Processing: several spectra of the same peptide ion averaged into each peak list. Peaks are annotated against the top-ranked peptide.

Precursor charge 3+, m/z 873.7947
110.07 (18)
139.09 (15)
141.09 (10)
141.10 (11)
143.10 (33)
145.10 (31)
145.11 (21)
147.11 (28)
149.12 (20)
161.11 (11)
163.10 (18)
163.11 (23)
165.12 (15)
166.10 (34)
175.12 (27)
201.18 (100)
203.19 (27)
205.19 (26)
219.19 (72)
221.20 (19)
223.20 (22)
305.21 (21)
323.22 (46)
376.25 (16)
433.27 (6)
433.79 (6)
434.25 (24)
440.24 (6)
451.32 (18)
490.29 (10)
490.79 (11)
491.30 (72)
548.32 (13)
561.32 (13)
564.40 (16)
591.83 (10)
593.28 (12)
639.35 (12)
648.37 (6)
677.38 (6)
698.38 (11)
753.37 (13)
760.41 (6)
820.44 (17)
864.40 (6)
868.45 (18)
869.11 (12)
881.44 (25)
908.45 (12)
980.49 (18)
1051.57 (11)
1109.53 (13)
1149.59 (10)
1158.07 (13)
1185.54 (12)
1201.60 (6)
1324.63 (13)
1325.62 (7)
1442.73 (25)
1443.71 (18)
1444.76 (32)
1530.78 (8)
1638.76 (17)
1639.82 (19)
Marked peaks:
110.07,immonium H
175.12,y1
305.21,cleaved tag
433.79,b2^2
434.25,b1
440.24,y3
491.30,b3^2
548.32,b4^2
591.83,b5^2
639.35,y5
648.37,b6^2
753.37,y6
820.44,b9^2
864.40,y7-NH3
881.44,y7
980.49,y8
1109.53,y9
1324.63,y11
1325.62,y11 iso1
1638.76,y14
1639.82,b9
Possible peptides:
* [+304.2054]-EK[+304.2054]N[+0.9840]NSLSQEVQNAQHQR: 85%
* [+304.2054]-EK[+304.2054]NN[+0.9840]SLSQEVQNAQHQR: 15%
Positional isomers that this scan does not fully resolve.
Monoisotopic mass: 2618.3622 Da
Intensity explained: 29%
Order not fixed by the main ion series: S7-Q8, A13-Q14, H15-Q16

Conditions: Source species: Escherichia coli. The method of fragmentation was HCD.